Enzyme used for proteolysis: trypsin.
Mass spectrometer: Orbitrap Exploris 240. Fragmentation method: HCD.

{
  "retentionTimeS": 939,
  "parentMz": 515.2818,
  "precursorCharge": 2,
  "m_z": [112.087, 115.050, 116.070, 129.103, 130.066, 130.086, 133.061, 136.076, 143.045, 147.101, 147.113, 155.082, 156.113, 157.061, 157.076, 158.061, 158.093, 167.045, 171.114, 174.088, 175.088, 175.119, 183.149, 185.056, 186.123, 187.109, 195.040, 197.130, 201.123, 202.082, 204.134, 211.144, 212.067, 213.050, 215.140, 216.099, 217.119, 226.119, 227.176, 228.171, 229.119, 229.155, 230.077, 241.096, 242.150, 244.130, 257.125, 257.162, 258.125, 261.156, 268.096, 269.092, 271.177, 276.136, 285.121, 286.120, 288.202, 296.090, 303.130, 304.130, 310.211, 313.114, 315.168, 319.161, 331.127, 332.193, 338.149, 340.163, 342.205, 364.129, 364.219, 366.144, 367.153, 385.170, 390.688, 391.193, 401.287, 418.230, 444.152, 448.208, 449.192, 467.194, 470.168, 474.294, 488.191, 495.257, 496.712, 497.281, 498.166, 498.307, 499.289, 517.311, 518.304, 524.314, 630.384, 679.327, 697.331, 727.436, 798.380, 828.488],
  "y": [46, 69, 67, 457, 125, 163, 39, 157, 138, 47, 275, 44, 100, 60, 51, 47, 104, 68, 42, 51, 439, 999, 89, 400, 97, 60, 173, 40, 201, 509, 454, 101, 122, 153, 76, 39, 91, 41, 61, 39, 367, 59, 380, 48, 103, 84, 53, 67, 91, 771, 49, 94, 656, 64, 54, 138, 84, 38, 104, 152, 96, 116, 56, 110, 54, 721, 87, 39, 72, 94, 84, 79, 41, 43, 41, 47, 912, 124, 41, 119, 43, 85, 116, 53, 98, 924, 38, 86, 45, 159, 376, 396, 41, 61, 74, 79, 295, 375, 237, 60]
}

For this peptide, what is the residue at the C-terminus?
It is lysine (K).

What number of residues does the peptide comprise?
The peptide is 10 residues long.

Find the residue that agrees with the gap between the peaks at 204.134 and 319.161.
The two peaks differ by 115.027; this matches aspartate (D), residue mass 115.027.

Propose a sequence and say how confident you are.
SNTPIVVDGK
Probability correct: 0.99

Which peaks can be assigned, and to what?
y1-H2O 129.10, y1-NH3 130.09, y1 147.11, a2 174.09, b2-NH3 185.06, y2-H2O 186.12, y2-NH3 187.11, b2 202.08, y2 204.13, b3-H2O 285.12, b3 303.13, int(PIV) 310.21, y3 319.16, y7++ 364.22, y4 418.23, b5-H2O 495.26, y5-H2O 499.29, y6 630.38, y7 727.44, y8 828.49

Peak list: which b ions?
b2 and b3.

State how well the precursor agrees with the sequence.
Referenced to the computed m/z of 515.2824, the error is -1.1 ppm.

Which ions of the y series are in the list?
y1, y2, y3, y4, y6, y7 and y8.

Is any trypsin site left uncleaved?
No site was missed.